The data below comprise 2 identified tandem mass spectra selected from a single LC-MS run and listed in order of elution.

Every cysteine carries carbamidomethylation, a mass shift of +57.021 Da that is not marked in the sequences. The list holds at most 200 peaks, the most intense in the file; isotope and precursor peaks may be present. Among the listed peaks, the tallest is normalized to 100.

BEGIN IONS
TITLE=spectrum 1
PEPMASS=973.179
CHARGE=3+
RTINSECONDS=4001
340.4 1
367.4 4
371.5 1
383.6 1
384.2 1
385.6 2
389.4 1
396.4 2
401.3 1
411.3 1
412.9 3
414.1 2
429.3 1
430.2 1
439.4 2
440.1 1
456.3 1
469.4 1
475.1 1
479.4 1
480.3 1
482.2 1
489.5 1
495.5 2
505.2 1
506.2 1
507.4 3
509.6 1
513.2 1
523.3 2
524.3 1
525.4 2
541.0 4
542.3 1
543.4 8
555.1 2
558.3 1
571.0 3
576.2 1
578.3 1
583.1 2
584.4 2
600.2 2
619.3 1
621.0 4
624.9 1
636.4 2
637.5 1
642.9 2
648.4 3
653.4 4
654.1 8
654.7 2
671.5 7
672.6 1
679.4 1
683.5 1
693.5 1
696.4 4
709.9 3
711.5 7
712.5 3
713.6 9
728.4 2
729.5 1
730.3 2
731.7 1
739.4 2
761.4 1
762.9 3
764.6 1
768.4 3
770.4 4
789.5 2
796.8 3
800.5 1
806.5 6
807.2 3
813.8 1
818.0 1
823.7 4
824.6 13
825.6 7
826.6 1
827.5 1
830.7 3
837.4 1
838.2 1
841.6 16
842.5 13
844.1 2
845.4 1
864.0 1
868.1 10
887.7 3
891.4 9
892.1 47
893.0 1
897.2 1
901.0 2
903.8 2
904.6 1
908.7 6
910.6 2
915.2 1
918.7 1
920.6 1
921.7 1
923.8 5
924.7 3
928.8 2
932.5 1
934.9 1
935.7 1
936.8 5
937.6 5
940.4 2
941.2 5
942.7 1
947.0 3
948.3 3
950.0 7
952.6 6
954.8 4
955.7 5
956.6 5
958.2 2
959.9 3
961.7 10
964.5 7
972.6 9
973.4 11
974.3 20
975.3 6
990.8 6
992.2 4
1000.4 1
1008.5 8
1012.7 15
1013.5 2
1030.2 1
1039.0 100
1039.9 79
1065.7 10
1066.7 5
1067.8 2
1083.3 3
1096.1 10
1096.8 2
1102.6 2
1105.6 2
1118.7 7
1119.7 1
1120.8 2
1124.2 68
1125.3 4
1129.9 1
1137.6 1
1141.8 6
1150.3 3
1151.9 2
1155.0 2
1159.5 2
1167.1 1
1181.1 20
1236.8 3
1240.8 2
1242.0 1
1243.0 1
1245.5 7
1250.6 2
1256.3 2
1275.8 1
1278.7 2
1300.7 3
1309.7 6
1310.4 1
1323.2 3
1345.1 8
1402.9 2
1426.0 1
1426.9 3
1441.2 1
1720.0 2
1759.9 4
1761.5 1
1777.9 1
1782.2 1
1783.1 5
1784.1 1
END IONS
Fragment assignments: y9+ 1012.7, y13++ 713.6, y17++ 891.4, y18++ 941.2, y19++ 990.8, y20++ 1039.0, y22++ 1124.2, y23++ 1181.1, b6+ 671.5, b7+ 728.4, b8+ 841.6, b6-H2O+ 653.4, b11-H2O+ 1118.7, y24-H2O+++ or b8-NH3+ 824.6, b6+ iso1 672.6, b11-H2O+ iso1 1119.7
Potential peptides:
1. QTAQELGIPVVPGSDGEVKPENALEIAR (prob. 99%)
Molecular formula: C126H209N35O44

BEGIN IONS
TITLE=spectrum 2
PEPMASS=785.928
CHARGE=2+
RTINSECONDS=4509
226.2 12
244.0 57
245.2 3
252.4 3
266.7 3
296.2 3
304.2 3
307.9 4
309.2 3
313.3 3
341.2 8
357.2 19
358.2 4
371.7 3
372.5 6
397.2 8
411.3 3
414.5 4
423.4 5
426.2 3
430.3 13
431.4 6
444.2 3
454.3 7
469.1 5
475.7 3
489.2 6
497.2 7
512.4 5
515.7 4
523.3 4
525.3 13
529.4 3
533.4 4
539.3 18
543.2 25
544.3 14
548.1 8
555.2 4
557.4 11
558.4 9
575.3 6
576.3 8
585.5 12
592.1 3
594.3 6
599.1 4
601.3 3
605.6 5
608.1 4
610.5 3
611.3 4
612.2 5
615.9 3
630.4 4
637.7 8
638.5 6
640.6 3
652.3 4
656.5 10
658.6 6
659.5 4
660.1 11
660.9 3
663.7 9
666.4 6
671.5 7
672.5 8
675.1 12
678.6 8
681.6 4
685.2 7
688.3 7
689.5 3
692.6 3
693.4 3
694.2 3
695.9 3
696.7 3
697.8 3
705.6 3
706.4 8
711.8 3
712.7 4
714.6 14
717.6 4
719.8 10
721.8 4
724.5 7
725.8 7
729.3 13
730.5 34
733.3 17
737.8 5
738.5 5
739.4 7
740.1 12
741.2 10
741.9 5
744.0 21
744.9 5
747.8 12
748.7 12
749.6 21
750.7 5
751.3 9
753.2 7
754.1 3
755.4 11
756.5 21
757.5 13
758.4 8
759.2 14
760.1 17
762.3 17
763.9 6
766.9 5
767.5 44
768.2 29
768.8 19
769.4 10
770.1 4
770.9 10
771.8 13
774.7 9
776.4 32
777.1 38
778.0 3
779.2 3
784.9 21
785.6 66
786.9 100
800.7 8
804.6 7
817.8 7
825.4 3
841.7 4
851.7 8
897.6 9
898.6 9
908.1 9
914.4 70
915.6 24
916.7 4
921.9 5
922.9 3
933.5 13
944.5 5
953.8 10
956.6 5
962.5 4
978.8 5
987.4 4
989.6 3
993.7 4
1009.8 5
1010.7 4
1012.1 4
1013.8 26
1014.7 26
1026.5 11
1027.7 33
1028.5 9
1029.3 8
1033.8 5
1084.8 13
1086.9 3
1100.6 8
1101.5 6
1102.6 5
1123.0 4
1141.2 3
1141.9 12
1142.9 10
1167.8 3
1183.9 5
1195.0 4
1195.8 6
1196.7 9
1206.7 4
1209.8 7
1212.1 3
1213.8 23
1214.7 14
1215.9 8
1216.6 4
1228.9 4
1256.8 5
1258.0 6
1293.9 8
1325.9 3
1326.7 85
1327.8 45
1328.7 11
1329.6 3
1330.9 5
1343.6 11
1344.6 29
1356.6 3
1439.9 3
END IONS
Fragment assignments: y2+ 244.0, y3+ 357.2, y5+ 729.3, y7+ 914.4, y8+ 1013.8, y9+ 1084.8, y12+ 1343.6, y12++ 672.5, b6+ 557.4, b7+ 656.5, b10+ 1027.7, b11+ 1213.8, b12+ 1326.7, y2-H2O+ 226.2, y4-H2O+ 525.3, b3-H2O+ 296.2, b4-H2O+ 411.3, b6-H2O+ 539.3, a6+ 529.4, y4+ or y9++ 543.2, precursor-H2O++ 776.4, y3+ iso1 358.2, y7+ iso1 915.6, b10+ iso1 1028.5, b11+ iso1 1214.7, b12+ iso1 1327.8
Potential peptides:
1. ILSDGAVQGWWIPK isolated at M+1 (prob. 99%)
Molecular formula: C75H112N18O19

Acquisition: The peptides come from proteins digested with trypsin. Instrument = LTQ Orbitrap Elite. Expect fragment mass errors of up to 0.5 m/z.